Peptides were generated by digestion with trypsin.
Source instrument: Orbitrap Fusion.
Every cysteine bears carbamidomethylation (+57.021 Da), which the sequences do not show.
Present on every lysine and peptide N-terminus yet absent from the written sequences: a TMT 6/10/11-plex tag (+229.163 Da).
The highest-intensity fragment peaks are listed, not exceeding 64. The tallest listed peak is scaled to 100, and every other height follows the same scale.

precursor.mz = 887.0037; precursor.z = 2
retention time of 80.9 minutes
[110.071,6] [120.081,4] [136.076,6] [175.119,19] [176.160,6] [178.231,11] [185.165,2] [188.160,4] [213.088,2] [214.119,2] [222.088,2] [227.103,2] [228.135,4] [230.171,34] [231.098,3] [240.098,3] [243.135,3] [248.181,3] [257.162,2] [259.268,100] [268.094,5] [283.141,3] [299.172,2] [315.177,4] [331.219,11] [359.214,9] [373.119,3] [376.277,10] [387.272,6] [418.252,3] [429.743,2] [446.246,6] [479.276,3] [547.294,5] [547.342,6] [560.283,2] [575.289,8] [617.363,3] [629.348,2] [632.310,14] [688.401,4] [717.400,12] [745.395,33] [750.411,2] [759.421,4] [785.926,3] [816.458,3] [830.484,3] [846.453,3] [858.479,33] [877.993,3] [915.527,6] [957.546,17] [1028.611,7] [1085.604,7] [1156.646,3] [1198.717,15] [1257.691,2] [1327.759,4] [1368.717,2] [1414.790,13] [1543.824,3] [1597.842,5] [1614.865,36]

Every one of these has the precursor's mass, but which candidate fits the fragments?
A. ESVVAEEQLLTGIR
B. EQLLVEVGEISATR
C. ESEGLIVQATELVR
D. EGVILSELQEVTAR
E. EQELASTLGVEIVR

C = ESEGLIVQATELVR. b and y ions that find a matching peak: 5 for A, 3 for B, 20 for C, 5 for D and 5 for E.

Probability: 0.99
Fragment assignments:
y1 175.119
y3 387.272
y5 617.363
y6 688.401
y7 816.458
y8 915.527
y9 1028.611
y11 1198.717
y12 1327.759
y13 1414.790
b1 359.214
b2 446.246
b3 575.289
b4 632.310
b5 745.395
b6 858.479
b7 957.546
b8 1085.604
b9 1156.646
b10 1257.691
y2-17 257.162
b11-18 1368.717
a1 331.219
a2 418.252
a3 547.294
a5 717.400
a6 830.484
p-18^2 877.993
TE-18 internal 213.088
VQ internal 228.135
TE internal 231.098
EL internal 243.135
VQA internal 299.172
intact tag 230.171